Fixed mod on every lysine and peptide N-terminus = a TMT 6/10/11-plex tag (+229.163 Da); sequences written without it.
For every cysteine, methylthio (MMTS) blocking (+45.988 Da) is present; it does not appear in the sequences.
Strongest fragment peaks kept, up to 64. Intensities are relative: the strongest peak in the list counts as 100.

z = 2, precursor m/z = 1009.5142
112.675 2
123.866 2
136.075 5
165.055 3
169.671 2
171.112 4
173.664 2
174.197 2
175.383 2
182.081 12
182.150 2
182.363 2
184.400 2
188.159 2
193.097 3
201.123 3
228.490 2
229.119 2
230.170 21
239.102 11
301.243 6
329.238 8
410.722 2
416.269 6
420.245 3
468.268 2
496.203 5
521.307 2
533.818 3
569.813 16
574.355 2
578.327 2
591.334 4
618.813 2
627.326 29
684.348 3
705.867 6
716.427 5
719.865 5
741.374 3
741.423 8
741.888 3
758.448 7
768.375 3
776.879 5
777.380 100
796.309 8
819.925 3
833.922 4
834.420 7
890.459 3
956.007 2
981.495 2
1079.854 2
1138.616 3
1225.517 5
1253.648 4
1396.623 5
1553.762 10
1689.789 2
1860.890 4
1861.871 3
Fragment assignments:
182.081	y1
239.102	y2
1689.789	y16
329.238	b1
416.269	b2
758.448	b4
1138.616	b8
569.813	b8++
1253.648	b9
627.326	b9++
684.348	b11++
719.865	b12++
1553.762	b13
777.380	b13++
833.922	b14++
890.459	b15++
741.423	b4-NH3
618.813	b9-NH3++
768.375	b13-H2O++
301.243	a1
574.355	a3
171.112	internal-LG
201.123	internal-DI-CO
229.119	internal-DI
496.203	internal-PPADD
136.075	imm(Y)
230.170	whole tag
834.420	b14++ isotope
Call: VSWRPPADDGGADILGY, probability 99%
PTMs: only the fixed ones
Molecular formula: C88[13C]4H137N22[15N]O28
Share of listed intensity explained: 74%
Cleavages seen: 11 of 16
Source protein: Titin (A0A5F9CAU8)
Residues: 2089-2105
Protein's organism: Oryctolagus cuniculus
Precursor neutral mass: 2017.014 Da
Cleavage: one end was not made by the enzyme
Order not fixed by the main ion series: W3-R4, P5-D8

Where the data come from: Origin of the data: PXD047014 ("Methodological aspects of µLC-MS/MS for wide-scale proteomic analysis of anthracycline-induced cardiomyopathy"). Sample origin: Oryctolagus cuniculus. The sample: strain: New Zealand White; material: left ventricular myocardium; tmt channels: daunorubicin-treated and saline control, 3 animals each. The protease used was trypsin. These are HCD spectra acquired on Q Exactive.